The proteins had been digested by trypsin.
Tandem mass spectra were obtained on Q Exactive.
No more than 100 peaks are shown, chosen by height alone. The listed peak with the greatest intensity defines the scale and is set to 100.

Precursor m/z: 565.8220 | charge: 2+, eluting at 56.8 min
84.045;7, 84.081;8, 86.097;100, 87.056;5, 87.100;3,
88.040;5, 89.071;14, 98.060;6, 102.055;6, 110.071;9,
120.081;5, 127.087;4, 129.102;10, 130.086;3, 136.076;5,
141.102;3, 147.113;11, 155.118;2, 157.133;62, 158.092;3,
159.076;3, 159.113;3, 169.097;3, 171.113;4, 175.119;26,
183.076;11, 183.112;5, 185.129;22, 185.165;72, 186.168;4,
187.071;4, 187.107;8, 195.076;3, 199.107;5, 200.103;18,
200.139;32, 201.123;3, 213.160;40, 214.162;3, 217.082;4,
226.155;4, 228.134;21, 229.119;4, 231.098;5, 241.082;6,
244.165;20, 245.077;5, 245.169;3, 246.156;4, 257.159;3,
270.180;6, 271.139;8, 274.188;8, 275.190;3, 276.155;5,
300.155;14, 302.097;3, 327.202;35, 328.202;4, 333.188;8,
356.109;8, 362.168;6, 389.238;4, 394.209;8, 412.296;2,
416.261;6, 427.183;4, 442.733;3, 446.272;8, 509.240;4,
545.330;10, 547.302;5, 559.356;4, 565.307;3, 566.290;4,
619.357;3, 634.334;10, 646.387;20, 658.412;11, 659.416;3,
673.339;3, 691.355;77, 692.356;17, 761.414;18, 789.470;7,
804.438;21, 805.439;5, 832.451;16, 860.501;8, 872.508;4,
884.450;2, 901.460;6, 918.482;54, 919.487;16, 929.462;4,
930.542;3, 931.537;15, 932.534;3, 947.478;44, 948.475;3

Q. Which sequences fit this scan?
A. VINIGSMAAVR
Match probability: 99%
Also possible: none

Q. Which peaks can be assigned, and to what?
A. 86.097 [imm L/I] | 87.056 [imm N] | 87.100 [imm L/I M+1] | 158.092 [y1-NH3] | 171.113 [int IG] | 175.119 [y1] | 185.165 [a2] | 186.168 [a2 M+1] | 200.139 [int IN-CO] | 213.160 [b2] | 214.162 [b2 M+1] | 228.134 [int IN] | 257.159 [y2-NH3] | 274.188 [y2] | 275.190 [y2 M+1] | 327.202 [b3] | 328.202 [b3 M+1] | 394.209 [y8-NH3++] | 416.261 [y4] | 547.302 [y5] | 634.334 [y6] | 673.339 [y7-H2O] | 691.355 [y7] | 692.356 [y7 M+1] | 804.438 [y8] | 805.439 [y8 M+1] | 901.460 [y9-NH3] | 918.482 [y9] | 919.487 [y9 M+1]
Probable second peptide in the scan: EEDVLGVIEK, charge 2, m/z 565.80; its peaks: 147.113 [y1] | 276.155 [y2] | 389.238 [y3] | 545.330 [y5] | 658.412 [y6] | 872.508 [y8]